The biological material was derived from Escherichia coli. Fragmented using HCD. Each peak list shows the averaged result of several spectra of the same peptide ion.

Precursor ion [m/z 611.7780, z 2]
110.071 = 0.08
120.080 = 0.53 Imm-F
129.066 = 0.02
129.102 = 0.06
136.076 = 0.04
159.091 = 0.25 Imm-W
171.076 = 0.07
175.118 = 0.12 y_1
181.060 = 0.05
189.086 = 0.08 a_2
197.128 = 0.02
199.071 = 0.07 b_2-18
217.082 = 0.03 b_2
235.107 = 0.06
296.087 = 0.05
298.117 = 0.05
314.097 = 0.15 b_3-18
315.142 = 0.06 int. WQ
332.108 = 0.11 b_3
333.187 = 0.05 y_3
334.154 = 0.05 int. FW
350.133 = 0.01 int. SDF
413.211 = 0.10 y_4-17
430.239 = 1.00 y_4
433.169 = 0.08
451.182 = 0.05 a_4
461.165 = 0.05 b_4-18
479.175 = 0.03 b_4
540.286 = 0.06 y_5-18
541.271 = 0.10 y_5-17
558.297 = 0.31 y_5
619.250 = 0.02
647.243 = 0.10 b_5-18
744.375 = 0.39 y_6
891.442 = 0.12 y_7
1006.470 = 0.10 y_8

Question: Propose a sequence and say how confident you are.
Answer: ESDFWQPGTR
Confidence in the match: almost certain, 99%
Also possible: n/a

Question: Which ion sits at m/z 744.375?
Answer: You are looking at y_6 at m/z 744.375, which corresponds to the last 6 residues (WQPGTR), charge 1+.

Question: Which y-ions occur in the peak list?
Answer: y1, y3, y4, y5, y6, y7 and y8.